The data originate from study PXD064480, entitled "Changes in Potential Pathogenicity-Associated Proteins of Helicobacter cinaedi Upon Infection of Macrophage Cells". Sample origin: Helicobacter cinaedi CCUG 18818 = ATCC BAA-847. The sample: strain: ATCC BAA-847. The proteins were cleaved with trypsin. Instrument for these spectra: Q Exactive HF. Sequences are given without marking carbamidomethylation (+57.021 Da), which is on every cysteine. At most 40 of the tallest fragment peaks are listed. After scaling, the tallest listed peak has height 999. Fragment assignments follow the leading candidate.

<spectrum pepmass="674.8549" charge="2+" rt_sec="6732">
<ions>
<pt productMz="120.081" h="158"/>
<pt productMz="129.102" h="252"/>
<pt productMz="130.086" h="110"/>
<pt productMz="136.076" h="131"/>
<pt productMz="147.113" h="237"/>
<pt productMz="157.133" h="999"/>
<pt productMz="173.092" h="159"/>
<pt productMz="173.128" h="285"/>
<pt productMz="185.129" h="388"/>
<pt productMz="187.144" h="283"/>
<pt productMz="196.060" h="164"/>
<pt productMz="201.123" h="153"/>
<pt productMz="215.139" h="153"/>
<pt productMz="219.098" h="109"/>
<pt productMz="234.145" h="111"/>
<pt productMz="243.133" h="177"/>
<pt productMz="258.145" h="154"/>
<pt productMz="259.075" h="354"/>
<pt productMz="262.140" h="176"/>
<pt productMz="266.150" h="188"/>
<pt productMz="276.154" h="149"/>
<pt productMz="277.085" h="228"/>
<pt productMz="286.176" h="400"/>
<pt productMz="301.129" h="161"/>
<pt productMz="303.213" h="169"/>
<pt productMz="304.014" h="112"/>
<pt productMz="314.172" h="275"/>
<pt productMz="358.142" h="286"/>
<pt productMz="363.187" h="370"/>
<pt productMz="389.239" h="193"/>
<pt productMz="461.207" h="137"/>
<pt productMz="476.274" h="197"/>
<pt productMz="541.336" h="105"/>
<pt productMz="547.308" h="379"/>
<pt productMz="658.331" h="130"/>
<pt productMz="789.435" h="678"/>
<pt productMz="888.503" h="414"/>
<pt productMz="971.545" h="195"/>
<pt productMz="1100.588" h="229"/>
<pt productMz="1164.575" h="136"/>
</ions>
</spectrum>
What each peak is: 147.11 y1+ | 262.14 y2+ | 363.19 y3+ | 476.27 y4+ | 547.31 y5+ | 789.44 y7+ | 888.50 y8+ | 1164.58 y10+ | 185.13 b2+ | 314.17 b3+ | 461.21 b4+ | 129.10 y1-H2O+ | 130.09 y1-NH3+ | 971.55 y9-CH4SO+ | 1100.59 y10-CH4SO+ | 157.13 a2+ | 286.18 a3+ | 187.14 LT-CO internal | 215.14 LT internal | 243.13 IE internal | 259.08 EM[+15.9949]-H2O internal | 277.09 EM[+15.9949] internal
Leading candidate: AIEM[+15.9949]VLEALTDK
Estimated confidence: secure, 99%
Modified residues: oxidation on M4
Formula: C58H101N13O21S
Precursor error: -0.2 ppm
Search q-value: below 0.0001
Source protein: Acetate kinase (ackA, A0AAI8MPH9)
Species: Helicobacter cinaedi
Precursor neutral mass: 1347.695 Da
Stretches of unproven order: A1-I2, L6-E7